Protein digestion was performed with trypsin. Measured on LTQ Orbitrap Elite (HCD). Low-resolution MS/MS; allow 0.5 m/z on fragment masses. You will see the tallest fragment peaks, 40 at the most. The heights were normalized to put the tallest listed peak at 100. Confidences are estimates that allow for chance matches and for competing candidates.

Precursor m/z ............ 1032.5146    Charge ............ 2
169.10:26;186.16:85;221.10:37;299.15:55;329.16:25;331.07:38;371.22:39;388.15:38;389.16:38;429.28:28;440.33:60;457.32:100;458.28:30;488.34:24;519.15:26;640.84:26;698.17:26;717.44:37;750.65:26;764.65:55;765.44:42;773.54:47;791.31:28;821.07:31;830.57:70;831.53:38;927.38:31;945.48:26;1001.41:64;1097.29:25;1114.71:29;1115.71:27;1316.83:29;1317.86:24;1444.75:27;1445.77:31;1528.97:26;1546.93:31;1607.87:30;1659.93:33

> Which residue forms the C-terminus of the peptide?
Aspartate (D).

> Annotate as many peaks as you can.
y2 at 221.10, y4-NH3 at 389.16, a4 at 429.28, b4-NH3 at 440.33, b4 at 457.32, b4 M+1 at 458.28, y5 at 519.15, b6 at 717.44, b14(2+) at 773.54, b7 at 830.57, b7 M+1 at 831.53, b10 at 1114.71, b12 at 1316.83, b12 M+1 at 1317.86, b13 at 1444.75, b14-NH3 at 1528.97, y15 at 1607.87

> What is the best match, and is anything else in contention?
KTNLPYINGLSDQTLGQSD (confidence 0.99)

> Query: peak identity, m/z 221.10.
The peak at m/z 221.10 comes from y2, that is, the last 2 residues (SD), charge 1+.

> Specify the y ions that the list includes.
y2, y5 and y15.

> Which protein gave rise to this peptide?
Peptidase S74 domain-containing protein (Ccel_1519, B8I245, Ruminiclostridium cellulolyticum), residues 204 to 222.